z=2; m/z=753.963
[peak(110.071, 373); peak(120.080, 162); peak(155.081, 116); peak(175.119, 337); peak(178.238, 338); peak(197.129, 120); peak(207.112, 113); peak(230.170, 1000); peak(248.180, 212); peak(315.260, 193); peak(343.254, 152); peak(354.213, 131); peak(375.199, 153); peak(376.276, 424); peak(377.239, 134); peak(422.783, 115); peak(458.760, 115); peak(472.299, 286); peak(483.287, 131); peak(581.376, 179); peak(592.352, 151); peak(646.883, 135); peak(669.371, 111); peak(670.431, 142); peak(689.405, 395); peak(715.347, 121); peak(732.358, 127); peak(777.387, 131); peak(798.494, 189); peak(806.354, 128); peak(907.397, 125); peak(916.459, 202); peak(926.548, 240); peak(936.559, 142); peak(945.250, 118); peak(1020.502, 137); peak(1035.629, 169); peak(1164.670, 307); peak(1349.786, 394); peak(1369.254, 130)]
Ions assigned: 175.119 is y1, 581.376 is y5, 936.559 is y8, 1035.629 is y9, 1164.670 is y10, 343.254 is b1, 472.299 is b2, 670.431 is b4, 798.494 is b5, 926.548 is b6, 354.213 is y3-NH3, 315.260 is a1, 230.170 is intact tag
First choice: (tmt)-LQ(deam)VVQQPLPVR [99%]
Modifications: a TMT 6/10/11-plex tag on the N-terminus and deamidation on Q2 | Calculated mass: 1505.9133 Da | Share of listed intensity explained: 41% | Backbone bonds with an ion: 7 of 10 | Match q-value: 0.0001 | Taxon: Felis catus | Observed mass: 1505.911 Da | Residues whose order the peaks leave open: P7-V10

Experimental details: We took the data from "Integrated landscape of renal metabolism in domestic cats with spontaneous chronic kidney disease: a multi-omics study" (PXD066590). Sample species: Felis catus. Sample conditions: material: kidney medulla. Proteolysis was carried out with trypsin. Measured on Orbitrap Fusion Lumos.